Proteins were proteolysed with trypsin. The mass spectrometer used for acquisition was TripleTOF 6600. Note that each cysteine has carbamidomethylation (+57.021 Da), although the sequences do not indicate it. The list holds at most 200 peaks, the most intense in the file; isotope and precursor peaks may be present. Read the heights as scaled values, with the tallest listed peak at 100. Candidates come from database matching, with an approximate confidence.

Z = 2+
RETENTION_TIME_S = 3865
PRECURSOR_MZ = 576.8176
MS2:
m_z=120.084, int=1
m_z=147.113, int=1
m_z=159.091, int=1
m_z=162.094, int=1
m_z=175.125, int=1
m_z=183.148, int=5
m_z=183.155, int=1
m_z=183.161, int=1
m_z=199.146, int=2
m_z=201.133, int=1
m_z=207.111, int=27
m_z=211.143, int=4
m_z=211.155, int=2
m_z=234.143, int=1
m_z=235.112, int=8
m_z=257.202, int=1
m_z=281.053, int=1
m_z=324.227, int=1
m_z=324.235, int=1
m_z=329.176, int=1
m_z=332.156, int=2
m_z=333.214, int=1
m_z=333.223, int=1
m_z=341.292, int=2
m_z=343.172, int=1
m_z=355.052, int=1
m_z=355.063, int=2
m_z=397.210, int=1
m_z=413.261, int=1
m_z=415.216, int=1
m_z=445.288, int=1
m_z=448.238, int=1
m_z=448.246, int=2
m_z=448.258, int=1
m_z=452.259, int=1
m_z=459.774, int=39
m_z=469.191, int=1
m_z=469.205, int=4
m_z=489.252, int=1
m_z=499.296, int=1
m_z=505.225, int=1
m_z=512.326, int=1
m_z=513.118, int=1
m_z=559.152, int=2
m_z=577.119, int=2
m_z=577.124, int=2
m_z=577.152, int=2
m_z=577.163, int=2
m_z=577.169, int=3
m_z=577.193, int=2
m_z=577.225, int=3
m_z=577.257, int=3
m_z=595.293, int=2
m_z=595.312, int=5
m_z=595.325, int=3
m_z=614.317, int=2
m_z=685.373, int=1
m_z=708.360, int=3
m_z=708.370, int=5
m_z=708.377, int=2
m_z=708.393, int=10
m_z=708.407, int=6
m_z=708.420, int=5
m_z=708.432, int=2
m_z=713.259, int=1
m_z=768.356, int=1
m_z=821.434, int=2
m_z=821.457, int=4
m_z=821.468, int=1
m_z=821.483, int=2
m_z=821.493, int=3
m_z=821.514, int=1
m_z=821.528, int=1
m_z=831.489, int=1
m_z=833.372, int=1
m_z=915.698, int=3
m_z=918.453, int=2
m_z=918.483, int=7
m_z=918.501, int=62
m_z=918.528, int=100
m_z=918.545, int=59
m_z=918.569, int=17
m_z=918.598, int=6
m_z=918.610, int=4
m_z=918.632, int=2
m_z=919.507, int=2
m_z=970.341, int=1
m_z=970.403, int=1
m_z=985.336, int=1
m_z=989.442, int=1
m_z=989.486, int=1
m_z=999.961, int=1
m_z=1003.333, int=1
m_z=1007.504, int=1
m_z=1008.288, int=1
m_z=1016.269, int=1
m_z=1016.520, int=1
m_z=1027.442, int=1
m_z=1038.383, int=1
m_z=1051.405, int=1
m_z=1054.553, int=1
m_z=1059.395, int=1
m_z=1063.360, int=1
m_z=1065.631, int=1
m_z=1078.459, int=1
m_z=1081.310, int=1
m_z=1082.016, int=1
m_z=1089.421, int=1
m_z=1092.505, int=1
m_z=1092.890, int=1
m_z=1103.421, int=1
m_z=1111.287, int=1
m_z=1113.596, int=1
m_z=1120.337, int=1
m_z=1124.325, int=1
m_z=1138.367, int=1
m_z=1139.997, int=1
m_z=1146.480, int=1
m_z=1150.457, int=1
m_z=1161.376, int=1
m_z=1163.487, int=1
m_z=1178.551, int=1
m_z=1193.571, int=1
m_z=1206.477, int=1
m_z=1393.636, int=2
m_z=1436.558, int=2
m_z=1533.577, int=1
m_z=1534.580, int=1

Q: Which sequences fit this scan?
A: SFPILFDVSK
Match confidence: 0.99

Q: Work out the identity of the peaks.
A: {"918.528": "y8", "459.774": "y8^2+", "207.111": "a2", "708.393": "y6", "235.112": "b2", "183.148": "PI-28 internal", "595.312": "y5", "211.143": "PI internal", "821.483": "y7", "332.156": "b3", "333.214": "y3", "324.227": "PIL internal", "120.084": "immonium F", "448.238": "y4", "234.143": "y2", "147.113": "y1"}

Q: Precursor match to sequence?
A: Referenced to the computed m/z of 576.8186, the error is -1.7 ppm.